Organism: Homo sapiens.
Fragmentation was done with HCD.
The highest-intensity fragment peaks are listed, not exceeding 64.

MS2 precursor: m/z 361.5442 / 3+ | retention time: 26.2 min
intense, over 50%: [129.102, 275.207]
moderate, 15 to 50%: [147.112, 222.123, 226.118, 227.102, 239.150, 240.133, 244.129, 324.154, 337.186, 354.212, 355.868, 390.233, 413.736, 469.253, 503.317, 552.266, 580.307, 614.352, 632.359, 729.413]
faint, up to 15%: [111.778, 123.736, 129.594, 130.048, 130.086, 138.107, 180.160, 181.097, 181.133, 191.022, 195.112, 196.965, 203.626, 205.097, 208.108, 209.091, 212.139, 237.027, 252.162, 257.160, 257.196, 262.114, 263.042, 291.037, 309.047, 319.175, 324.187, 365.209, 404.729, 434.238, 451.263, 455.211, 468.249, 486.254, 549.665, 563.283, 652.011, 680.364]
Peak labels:
ion	m/z
y1	147.112
y2	275.207
y2 2+	138.107
y3	390.233
y4	503.317
y4 2+	252.162
y5	632.359
y6	729.413
y6 2+	365.209
y7 2+	413.736
b2	257.160
b3	354.212
b4	451.263
b5	580.307
y1-H2O	129.102
y1-NH3	130.086
y2-H2O	257.196
y2-NH3 2+	129.594
y5-H2O	614.352
y7-H2O 2+	404.729
y8-NH3 2+	469.253
b2-H2O	239.150
b2-NH3	240.133
b3-NH3	337.186
b4-NH3	434.238
b5-NH3	563.283
parent-NH3 3+	355.868
internal PP	195.112
internal PE-H2O	209.091
internal QP	226.118
internal PE	227.102
internal DK	244.129
internal PPE	324.154
internal PEID	455.211
internal EIDK	486.254
internal PPEID	552.266
internal PPEIDK	680.364
Top candidate: KQPPEIDKK - 99%
PTMs: none
Formula: C48H83N13O15
Error: -2.2 ppm
Observed mass: 1081.611 Da